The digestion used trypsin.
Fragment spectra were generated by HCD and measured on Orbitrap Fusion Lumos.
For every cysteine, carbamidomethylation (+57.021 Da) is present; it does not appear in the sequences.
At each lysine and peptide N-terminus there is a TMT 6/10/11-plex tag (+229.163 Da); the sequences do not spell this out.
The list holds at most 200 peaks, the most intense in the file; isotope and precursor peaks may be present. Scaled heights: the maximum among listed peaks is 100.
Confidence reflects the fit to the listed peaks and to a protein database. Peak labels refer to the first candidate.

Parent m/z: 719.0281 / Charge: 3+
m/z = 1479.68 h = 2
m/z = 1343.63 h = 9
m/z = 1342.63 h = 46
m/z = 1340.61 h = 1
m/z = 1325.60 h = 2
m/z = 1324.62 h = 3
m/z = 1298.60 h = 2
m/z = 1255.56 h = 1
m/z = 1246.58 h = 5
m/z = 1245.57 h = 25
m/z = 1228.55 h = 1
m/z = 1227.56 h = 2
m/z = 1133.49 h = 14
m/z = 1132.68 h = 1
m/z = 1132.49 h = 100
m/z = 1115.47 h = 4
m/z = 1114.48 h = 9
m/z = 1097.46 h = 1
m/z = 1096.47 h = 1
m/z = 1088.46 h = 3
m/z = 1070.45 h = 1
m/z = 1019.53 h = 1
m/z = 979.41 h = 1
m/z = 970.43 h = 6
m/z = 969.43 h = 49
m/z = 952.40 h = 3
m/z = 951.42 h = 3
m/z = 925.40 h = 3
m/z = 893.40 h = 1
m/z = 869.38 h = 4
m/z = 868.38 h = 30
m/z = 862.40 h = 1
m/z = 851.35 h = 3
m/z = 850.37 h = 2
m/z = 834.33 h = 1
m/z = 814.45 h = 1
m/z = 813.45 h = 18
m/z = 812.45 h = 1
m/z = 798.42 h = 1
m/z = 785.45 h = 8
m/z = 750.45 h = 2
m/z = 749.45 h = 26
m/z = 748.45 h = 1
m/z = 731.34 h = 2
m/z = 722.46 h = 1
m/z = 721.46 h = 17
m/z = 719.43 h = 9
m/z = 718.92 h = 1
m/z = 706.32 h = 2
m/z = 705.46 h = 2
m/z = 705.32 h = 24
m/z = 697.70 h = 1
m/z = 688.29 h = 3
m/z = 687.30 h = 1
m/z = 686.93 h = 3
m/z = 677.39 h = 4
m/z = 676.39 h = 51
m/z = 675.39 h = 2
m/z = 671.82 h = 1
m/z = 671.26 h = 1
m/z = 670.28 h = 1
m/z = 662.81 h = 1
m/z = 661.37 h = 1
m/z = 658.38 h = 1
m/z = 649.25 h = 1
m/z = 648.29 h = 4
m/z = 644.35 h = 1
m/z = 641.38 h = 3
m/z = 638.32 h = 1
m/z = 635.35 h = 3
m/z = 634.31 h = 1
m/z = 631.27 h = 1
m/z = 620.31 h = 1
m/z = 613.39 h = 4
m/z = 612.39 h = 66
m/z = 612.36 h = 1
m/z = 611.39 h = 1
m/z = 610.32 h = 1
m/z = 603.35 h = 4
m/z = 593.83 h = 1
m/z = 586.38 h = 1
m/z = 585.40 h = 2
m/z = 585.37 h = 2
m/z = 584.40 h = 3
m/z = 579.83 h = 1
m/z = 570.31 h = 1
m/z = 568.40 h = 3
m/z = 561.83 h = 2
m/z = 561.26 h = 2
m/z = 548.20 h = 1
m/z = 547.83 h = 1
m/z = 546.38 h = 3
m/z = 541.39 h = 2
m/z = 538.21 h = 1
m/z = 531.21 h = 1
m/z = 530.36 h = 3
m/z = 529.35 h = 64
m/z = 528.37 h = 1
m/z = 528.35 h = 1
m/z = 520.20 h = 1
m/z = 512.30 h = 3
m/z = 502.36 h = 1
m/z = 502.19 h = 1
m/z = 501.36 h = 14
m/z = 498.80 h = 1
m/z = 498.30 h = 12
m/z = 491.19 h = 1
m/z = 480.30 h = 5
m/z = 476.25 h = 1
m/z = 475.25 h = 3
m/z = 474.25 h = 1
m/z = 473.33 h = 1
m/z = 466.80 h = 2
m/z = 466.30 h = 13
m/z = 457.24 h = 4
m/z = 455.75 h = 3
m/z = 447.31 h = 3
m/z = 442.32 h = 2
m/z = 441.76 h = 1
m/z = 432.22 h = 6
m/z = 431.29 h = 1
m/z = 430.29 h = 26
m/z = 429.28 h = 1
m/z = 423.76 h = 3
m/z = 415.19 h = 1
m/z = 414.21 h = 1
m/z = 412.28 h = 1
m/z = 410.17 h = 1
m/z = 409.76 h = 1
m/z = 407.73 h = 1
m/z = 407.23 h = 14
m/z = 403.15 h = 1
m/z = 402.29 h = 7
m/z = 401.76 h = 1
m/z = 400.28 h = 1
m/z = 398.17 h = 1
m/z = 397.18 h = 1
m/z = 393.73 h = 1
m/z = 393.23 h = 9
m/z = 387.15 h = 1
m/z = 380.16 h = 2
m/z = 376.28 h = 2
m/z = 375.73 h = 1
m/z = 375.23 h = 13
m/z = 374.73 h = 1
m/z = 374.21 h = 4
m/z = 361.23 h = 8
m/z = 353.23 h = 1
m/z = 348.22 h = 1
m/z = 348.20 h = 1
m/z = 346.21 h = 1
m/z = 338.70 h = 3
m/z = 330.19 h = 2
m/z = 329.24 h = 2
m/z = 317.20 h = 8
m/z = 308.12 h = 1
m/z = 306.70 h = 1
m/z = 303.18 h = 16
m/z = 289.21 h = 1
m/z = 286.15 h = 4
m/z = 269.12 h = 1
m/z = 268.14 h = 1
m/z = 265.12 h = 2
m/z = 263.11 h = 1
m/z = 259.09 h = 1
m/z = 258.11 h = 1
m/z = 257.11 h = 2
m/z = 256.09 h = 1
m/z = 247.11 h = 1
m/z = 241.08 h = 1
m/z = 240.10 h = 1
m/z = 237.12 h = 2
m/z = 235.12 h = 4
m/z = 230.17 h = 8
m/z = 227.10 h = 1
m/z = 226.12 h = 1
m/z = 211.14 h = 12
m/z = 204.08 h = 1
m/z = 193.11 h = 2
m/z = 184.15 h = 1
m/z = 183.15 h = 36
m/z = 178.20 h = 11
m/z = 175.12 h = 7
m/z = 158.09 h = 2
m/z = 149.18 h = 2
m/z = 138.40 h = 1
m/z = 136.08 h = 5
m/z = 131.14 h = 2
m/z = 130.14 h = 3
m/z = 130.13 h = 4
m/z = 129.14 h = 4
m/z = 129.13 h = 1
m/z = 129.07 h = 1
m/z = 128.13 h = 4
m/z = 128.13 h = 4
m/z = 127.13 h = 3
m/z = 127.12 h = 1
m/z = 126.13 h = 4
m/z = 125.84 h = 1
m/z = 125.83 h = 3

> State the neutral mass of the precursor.
2154.062 Da, calculated as (m/z − 1.00728) × 3.

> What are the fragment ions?
ion	m/z
y(1) +R	175.12
y(2) +Q	303.18
y(3) +E	432.22
y(4) +E	561.26
y(5) +S	648.29
y(6) +G	705.32
y(7) +Y	868.38
y(8) +T	969.43
y(9) +Y	1132.49
y(10) +I	1245.57
y(11) +P	1342.63
y(11) 2+	671.82
y(12) +H	1479.68
b(1) +S	317.20
b(2) +L	430.29
b(3) +V	529.35
b(4) +M(ox)	676.39
b(5) +H	813.45
b(5) 2+	407.23
b(6) 2+ +P	455.75
b(7) 2+ +I	512.30
b(8) 2+ +Y	593.83
b(9) 2+ +T	644.35
y(1)-NH3	158.09
y(2)-NH3	286.15
y(3)-H2O	414.21
y(3)-NH3	415.19
y(5)-NH3	631.27
y(6)-H2O	687.30
y(6)-NH3	688.29
y(7)-H2O	850.37
y(7)-NH3	851.35
y(8)-H2O	951.42
y(8)-NH3	952.40
y(9)-H2O	1114.48
y(9)-NH3	1115.47
y(10)-H2O	1227.56
y(10)-NH3	1228.55
y(11)-H2O	1324.62
y(11)-H2O 2+	662.81
y(12)-H2O 2+	731.34
b(2)-H2O	412.28
b(4)-CH4SO	612.39
b(4)-H2O	658.38
b(5)-CH4SO	749.45
b(9)-H2O 2+	635.35
a(1)	289.21
a(2)	402.29
a(3)	501.36
a(5)	785.45
p-CH4SO 3+	697.70
int. PI-CO	183.15
int. PI	211.14
int. HP	235.12
int. YT-CO	237.12
int. EQ-H2O	240.10
int. EE-H2O	241.08
int. YT-H2O	247.11
int. EQ	258.11
int. EE	259.09
int. YT	265.12
int. YGS	308.12
int. HPI	348.20
int. PIY	374.21
int. EEQ	387.15
int. GSEE	403.15
int. PIYT	475.25
int. PIYTY	638.32
imm(Y)	136.08
whole tag	230.17
reporter	126.13
reporter	127.12
reporter	127.13
reporter	128.13
reporter	128.13
reporter	129.13
reporter	129.14
reporter	130.13
reporter	130.14
reporter	131.14
int. PI-CO M+1	184.15
b(5) 2+ M+1	407.73
b(2) M+1	431.29
a(3) M+1	502.36
b(3) M+1	530.36
b(4)-CH4SO M+1	613.39
b(4) M+1	677.39
y(6) M+1	706.32
b(5)-CH4SO M+1	750.45
b(5) M+1	814.45
y(7) M+1	869.38
y(8) M+1	970.43
y(9) M+1	1133.49
y(10) M+1	1246.58
y(11) M+1	1343.63

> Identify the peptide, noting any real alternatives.
1) SLVM(ox)HPIYTYGSEEQR - very high, 99%

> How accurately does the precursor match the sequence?
The calculated m/z equals 719.0279; accordingly, the error equals +0.3 ppm.

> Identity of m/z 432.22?
The ion y(3) accounts for m/z 432.22: the last 3 residues (EQR), charge 1+.